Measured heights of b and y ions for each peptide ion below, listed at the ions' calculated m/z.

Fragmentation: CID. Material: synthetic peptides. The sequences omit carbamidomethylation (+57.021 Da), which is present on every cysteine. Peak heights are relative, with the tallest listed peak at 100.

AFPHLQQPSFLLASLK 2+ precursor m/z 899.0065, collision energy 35
347.2289 4 y3
418.2660 4 y4
453.2245 4 b4
531.3501 4 y5
566.3085 15 b5
644.4341 2 y6
690.3771 4 b12 2+
694.3671 11 b6
741.4274 13 y13 2+
789.9537 100 y14 2+
822.4257 22 b7
863.4880 4 y15 2+
975.5873 54 y9
1103.6459 20 y10
1231.7045 30 y11
1266.6630 4 b11
1344.7886 24 y12
1379.7471 4 b12
1450.7842 4 b13
1481.8475 6 y13

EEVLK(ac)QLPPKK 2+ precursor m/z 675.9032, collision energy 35
259.0925 2 b2
275.2078 2 y2
358.1609 3 b3
372.2605 15 y3
440.7844 1 y7 2+
469.3133 100 y4
471.2449 3 b4
490.2766 4 b8 2+
497.3264 6 y8 2+
546.8606 28 y9 2+
582.3973 13 y5
602.8505 3 b10 2+
611.3819 16 y10 2+
641.3505 4 b5
710.4559 11 y6
769.4091 7 b6
880.5615 16 y7
882.4931 32 b7
979.5459 7 b8
993.6455 10 y8
1076.5986 2 b9
1092.7140 13 y9
1204.6936 8 b10
1221.7566 14 y10

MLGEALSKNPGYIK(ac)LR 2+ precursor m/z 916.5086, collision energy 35
431.1959 2 b4
458.3085 6 y3
502.2330 4 b5
571.3926 11 y4
609.3537 2 y10 2+
615.3171 7 b6
665.8957 2 y11 2+
701.4142 10 y12 2+
702.3491 5 b7
734.4559 4 y5
765.9355 1 y13 2+
791.4774 5 y6
794.4463 12 y14 2+
829.4528 3 b15 2+
830.4440 11 b8
850.9883 4 y15 2+
888.5302 100 y7
944.4870 22 b9
1002.5731 78 y8
1041.5398 1 b10
1098.5612 2 b11
1130.6681 26 y9
1217.7001 49 y10
1261.6245 4 b12
1330.7842 15 y11
1374.7086 4 b13
1401.8213 6 y12
1544.8141 2 b14
1587.8854 2 y14
1657.8982 4 b15

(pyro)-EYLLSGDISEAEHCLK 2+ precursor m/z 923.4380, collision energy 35
260.1969 1 y2
388.1867 41 b3
420.2275 15 y3
487.2240 4 y8 2+
501.2708 30 b4
543.7661 6 y9 2+
557.2864 31 y4
588.3028 24 b5
601.2795 2 y10 2+
629.7902 14 y11 2+
673.3063 54 y12 2+
686.3290 21 y5
729.8483 39 y13 2+
757.3661 43 y6
760.3512 17 b7
786.3903 16 y14 2+
793.8432 1 b14 2+
867.9220 2 y15 2+
873.4352 11 b8
886.4088 25 y7
960.4673 4 b9
973.4407 100 y8
1086.5248 51 y9
1089.5099 2 b10
1160.5470 3 b11
1201.5518 17 y10
1258.5732 50 y11
1345.6052 63 y12
1426.6486 10 b13
1458.6893 5 y13
1586.6792 5 b14
1699.7632 10 b15

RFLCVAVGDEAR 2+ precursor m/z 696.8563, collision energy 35
246.1561 41 y2
323.6614 4 y6 2+
375.1987 56 y3
417.2609 1 b3
490.2256 3 y4
547.2471 5 y5
577.2915 3 b4
646.3155 6 y6
676.3599 11 b5
717.3526 7 y7
747.3970 12 b6
816.4210 6 y8
846.4655 20 b7
903.4869 6 b8
976.4517 5 y9
1018.5139 100 b9
1089.5358 6 y10
1147.5564 68 b10
1218.5936 15 b11
1236.6041 15 y11

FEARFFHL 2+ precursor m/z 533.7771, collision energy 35
269.1608 7 y2
277.1183 3 b2
395.7216 40 y6 2+
416.2292 2 y3
460.2429 3 y7 2+
468.2298 100 b7 2+
504.2565 4 b4
563.2977 1 y4
651.3250 4 b5
719.3987 1 y5
790.4359 10 y6
798.3933 21 b6
935.4523 3 b7

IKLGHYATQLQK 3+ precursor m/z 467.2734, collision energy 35
147.1128 1 y1
242.1863 9 b2
258.6606 1 y4 2+
275.1714 4 y2
309.1845 2 y5 2+
355.2704 2 b3
356.7107 6 b6 2+
388.2554 2 y3
392.2292 6 b7 2+
426.2347 7 y7 2+
442.7531 1 b8 2+
494.7642 16 y8 2+
506.7823 5 b9 2+
516.3140 2 y4
523.2749 8 y9 2+
549.3508 9 b5
563.3244 5 b10 2+
579.8170 100 y10 2+
617.3617 12 y5
627.3537 11 b11 2+
643.8644 26 y11 2+
688.3988 11 y6
851.4622 6 y7
1012.5574 2 b9

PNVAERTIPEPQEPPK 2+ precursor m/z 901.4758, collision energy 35
311.1714 2 b3
341.2183 32 y3
441.2456 1 b8 2+
470.2609 4 y4
489.7720 3 b9 2+
511.2511 1 b5
554.2933 3 b10 2+
568.3033 1 y10 2+
598.3195 1 y5
646.3539 3 y11 2+
666.8489 2 b12 2+
667.3522 4 b6
695.3723 40 y6
710.8752 3 y12 2+
731.3702 4 b13 2+
746.3937 2 y13 2+
768.3999 6 b7
779.8966 4 b14 2+
795.9279 6 y14 2+
824.4149 2 y7
828.4230 8 b15 2+
852.9494 2 y15 2+
881.4839 43 b8
921.4677 29 y8
978.5367 2 b9
1034.5516 2 y9
1107.5793 67 b10
1135.5994 5 y10
1204.6321 2 b11
1291.7004 5 y11
1332.6907 14 b12
1420.7430 2 y12
1461.7333 100 b13
1491.7802 2 y13
1655.8387 2 b15

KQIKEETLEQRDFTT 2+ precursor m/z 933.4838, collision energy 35
370.2449 5 b3
485.7820 2 b8 2+
498.3398 7 b4
555.7749 1 y9 2+
620.2962 1 y10 2+
627.3824 3 b5
639.3097 10 y5
684.8175 3 y11 2+
692.3832 9 b11 2+
749.8966 35 b12 2+
756.4250 7 b6
767.3682 30 y6
805.4070 13 y13 2+
823.4308 100 b13 2+
857.4727 7 b7
869.4363 23 y14 2+
873.9547 65 b14 2+
896.4108 22 y7
970.5568 13 b8
1009.4949 14 y8
1099.5994 22 b9
1110.5426 22 y9
1227.6580 7 b10
1239.5852 24 y10
1368.6278 31 y11
1383.7590 2 b11
1496.7228 18 y12
1498.7860 3 b12
1609.8068 16 y13

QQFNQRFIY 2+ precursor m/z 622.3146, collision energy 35
182.0812 9 y1
295.1652 9 y2
475.2356 17 b7 2+
518.2358 39 b4
531.7776 100 b8 2+
598.3348 13 y4
726.3933 9 y5
840.4363 13 y6
949.4639 4 b7
987.5047 17 y7